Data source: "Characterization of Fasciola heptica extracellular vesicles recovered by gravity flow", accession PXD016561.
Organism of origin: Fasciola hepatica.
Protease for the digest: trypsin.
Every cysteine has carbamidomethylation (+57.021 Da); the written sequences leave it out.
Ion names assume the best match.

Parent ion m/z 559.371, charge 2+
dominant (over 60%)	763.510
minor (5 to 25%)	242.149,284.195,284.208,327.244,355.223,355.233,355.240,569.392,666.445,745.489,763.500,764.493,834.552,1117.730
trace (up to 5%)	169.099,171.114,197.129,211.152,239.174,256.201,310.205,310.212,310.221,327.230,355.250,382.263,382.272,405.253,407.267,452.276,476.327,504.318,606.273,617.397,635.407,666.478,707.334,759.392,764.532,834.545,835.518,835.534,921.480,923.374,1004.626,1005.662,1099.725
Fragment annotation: 763.510 [y7], 284.195 [b3], 666.445 [y6], 242.149 [int(GLA)], 1117.730 [prec], 355.233 [b4], 569.392 [y5], 171.114 [b2], 407.267 [int(PPLV)], 617.397 [int(PPPLVI)], 834.545 [y8], 256.201 [a3], 310.212 [int(PLV)], 504.318 [int(PPPLV)], 382.263 [y7^2+], 169.099 [int(AP)]
Sequence: LGLAPPPLVIK
Probability: 99%
Formula: C55H96N12O12; Monoisotopic mass: 1116.7271 Da; Bond coverage: 5 of 10; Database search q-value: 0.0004; Source protein: Otoferlin (D915_003628, A0A4E0S279); Neutral mass: 1116.727 Da; Order not shown by the fragments: L1-G2, P7-K11